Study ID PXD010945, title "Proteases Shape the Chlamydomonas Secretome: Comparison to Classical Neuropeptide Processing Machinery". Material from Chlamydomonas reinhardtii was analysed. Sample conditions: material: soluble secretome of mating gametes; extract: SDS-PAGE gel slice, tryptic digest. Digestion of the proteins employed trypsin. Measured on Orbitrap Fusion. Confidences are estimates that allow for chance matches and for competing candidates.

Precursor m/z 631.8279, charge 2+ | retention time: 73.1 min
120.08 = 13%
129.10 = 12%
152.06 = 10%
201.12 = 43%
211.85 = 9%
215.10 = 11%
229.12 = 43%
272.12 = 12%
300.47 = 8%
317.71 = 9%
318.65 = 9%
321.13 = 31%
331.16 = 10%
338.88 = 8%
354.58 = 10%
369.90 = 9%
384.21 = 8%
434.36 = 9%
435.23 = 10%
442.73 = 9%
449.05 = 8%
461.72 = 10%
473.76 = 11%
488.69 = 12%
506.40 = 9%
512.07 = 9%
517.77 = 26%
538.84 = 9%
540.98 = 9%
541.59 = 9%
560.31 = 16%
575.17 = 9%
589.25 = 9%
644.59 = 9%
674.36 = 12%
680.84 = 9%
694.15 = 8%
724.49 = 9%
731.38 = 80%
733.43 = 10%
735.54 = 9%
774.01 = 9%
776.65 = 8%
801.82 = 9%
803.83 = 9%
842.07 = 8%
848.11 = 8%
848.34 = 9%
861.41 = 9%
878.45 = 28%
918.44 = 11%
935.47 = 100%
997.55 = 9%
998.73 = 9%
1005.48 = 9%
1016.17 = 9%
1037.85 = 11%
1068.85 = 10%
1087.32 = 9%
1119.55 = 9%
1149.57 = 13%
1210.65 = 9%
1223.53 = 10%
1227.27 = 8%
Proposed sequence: IDVGFGNSANLR (0.99)
Explained intensity: 46%
Cleavages seen: 8 of 11
Observed mass: 1261.641 Da
Labelled peaks:
120.08 = 13% [immonium F]
129.10 = 12% [unknown]
152.06 = 10% [unknown]
201.12 = 43% [a2]
211.85 = 9% [unknown]
215.10 = 11% [int DV]
229.12 = 43% [b2]
272.12 = 12% [int DVG]
300.47 = 8% [unknown]
317.71 = 9% [unknown]
318.65 = 9% [unknown]
321.13 = 31% [unknown]
331.16 = 10% [unknown]
338.88 = 8% [unknown]
354.58 = 10% [unknown]
369.90 = 9% [unknown]
384.21 = 8% [unknown]
434.36 = 9% [unknown]
435.23 = 10% [unknown]
442.73 = 9% [unknown]
449.05 = 8% [unknown]
461.72 = 10% [unknown]
473.76 = 11% [unknown]
488.69 = 12% [unknown]
506.40 = 9% [unknown]
512.07 = 9% [unknown]
517.77 = 26% [y10(2+)]
538.84 = 9% [unknown]
540.98 = 9% [unknown]
541.59 = 9% [unknown]
560.31 = 16% [y5]
575.17 = 9% [unknown]
589.25 = 9% [unknown]
644.59 = 9% [unknown]
674.36 = 12% [y6]
680.84 = 9% [unknown]
694.15 = 8% [unknown]
724.49 = 9% [unknown]
731.38 = 80% [y7]
733.43 = 10% [unknown]
735.54 = 9% [unknown]
774.01 = 9% [unknown]
776.65 = 8% [unknown]
801.82 = 9% [unknown]
803.83 = 9% [unknown]
842.07 = 8% [unknown]
848.11 = 8% [unknown]
848.34 = 9% [unknown]
861.41 = 9% [b9]
878.45 = 28% [y8]
918.44 = 11% [y9-NH3]
935.47 = 100% [y9]
997.55 = 9% [unknown]
998.73 = 9% [unknown]
1005.48 = 9% [unknown]
1016.17 = 9% [unknown]
1037.85 = 11% [unknown]
1068.85 = 10% [unknown]
1087.32 = 9% [unknown]
1119.55 = 9% [unknown]
1149.57 = 13% [y11]
1210.65 = 9% [unknown]
1223.53 = 10% [unknown]
1227.27 = 8% [unknown]